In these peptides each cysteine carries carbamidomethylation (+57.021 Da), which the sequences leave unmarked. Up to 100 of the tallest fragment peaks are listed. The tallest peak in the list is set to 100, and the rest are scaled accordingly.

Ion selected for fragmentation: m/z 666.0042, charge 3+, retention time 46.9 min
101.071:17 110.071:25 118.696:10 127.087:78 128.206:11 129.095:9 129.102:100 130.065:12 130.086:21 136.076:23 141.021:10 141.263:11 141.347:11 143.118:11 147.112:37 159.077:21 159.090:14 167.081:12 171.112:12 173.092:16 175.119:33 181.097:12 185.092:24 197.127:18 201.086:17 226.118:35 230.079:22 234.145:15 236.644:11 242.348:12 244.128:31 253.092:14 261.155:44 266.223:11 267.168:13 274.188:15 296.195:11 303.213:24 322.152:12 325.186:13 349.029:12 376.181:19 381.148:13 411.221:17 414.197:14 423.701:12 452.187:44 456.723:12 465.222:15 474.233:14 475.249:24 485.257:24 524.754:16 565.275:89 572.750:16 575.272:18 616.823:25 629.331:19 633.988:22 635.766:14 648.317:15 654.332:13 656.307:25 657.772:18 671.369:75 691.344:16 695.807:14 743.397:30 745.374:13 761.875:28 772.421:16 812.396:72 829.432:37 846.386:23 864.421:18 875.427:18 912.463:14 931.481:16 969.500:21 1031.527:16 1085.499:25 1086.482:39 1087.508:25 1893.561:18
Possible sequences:
1. NEHALPTTTTTGTPVVDNK, probability 99%
Calculated mass: 1994.9909 Da | Matched intensity: 38% | Cleavages seen: 12 of 18 | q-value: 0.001 | Stretches of unproven order: N1-H3, P6-T8, P14-V15
Marked peaks: 147.112 y1; 261.155 y2; 376.181 y3; 475.249 y4; 671.369 y6; 772.421 y7; 829.432 y8; 1031.527 y10; 381.148 b3; 452.187 b4; 565.275 b5; 864.421 b8; 129.102 y1-H2O; 130.086 y1-NH3; 244.128 y2-NH3; 912.463 y9-H2O; 423.701 b8-H2O++; 474.233 b9-H2O++; 524.754 b10-H2O++; 575.272 b11-H2O++; 296.195 int. PVV; 411.221 int. PVVD; 110.071 Imm-H

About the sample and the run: The sample is from Marchantia polymorpha. Peptides were produced with trypsin as the protease. Recorded with HCD fragmentation (instrument: Q Exactive Plus).